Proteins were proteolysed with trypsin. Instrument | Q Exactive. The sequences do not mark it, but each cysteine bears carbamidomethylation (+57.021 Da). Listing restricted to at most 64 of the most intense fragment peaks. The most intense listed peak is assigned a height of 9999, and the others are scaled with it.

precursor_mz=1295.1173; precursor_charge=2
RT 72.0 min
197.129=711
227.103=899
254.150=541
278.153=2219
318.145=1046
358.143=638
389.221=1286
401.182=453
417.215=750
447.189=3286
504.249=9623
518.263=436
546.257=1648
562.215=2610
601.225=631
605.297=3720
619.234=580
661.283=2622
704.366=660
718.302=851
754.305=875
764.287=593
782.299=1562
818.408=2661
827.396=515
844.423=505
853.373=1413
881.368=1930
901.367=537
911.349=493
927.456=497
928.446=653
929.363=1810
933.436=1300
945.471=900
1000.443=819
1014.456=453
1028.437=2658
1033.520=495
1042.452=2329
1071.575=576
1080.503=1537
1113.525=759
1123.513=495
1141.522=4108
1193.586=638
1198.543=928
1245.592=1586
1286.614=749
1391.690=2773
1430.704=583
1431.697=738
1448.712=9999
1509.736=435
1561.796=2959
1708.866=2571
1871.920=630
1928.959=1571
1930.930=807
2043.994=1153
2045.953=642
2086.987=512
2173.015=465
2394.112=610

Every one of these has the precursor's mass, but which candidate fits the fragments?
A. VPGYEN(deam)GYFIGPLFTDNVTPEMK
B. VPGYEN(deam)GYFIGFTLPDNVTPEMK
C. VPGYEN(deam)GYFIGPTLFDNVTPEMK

Select C (VPGYEN(deam)GYFIGPTLFDNVTPEMK). Looking at matched b and y ions, we get 25 for A, 25 for B and 27 for C.

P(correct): 0.99
Fragment ions:
b(2) 197.13
PE internal 227.10
b(3) 254.15
y(2) 278.15
PGY internal 318.15
PEM internal 358.14
a(4) 389.22
b(4) 417.22
PGYE internal 447.19
y(4) 504.25
a(5) 518.26
b(5) 546.26
PGYEN(deam) internal 562.22
y(5) 605.30
PGYEN(deam)G internal 619.23
b(6) 661.28
y(6) 704.37
b(7) 718.30
y(7) 818.41
a(8) 853.37
b(8) 881.37
y(16)-H2O²⁺ 927.46
y(8) 933.44
a(9) 1000.44
b(9) 1028.44
y(9) 1080.50
a(10) 1113.53
b(10)-H2O 1123.51
b(10) 1141.52
y(10) 1193.59
b(11) 1198.54
y(22)²⁺ 1245.59
precursor-NH3²⁺ 1286.61
y(12) 1391.69
y(13)-H2O 1430.70
y(13)-H2O iso1 1431.70
y(13) 1448.71
b(14) 1509.74
y(14) 1561.80
y(15) 1708.87
y(16) 1871.92
y(17) 1928.96
y(19) 2173.02